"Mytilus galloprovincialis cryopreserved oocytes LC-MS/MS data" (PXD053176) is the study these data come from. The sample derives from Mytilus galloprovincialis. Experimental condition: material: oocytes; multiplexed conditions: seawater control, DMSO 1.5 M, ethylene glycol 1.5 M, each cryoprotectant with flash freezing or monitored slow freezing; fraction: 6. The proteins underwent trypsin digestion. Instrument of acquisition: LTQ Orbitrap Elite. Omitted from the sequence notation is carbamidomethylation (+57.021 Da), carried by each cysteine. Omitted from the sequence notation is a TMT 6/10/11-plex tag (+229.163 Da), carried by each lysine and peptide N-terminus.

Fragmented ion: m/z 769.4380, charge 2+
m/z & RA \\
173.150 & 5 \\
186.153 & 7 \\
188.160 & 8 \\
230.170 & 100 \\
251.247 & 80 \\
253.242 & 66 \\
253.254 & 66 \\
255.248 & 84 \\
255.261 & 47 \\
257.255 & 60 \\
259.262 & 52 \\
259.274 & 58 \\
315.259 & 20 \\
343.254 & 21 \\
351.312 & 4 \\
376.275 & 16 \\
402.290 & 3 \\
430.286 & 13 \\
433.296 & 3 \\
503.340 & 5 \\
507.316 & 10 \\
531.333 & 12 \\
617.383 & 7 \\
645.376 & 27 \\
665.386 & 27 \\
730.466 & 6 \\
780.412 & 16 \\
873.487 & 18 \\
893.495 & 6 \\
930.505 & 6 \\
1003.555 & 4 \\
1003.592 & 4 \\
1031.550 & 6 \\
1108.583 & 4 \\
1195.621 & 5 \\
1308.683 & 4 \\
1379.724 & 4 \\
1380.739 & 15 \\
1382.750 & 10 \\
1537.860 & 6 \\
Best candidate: LSTNIDGTMK, probability 99%
PTMs: only the fixed ones
Error: +1.8 ppm
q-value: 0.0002
Neutral mass: 1536.861 Da
Stretches of unproven order: none
Fragment annotation: cleaved tag 230.170 | a1 315.259 | b1 343.254 | y1 376.275 | a2 402.290 | b2 430.286 | a3 503.340 | y2 507.316 | b3 531.333 | a4 617.383 | b4 645.376 | y4 665.386 | y5 780.412 | b6 873.487 | y6 893.495 | b7 930.505 | a8 1003.555 | b8 1031.550 | y8 1108.583 | y9 1195.621 | precursor 1537.860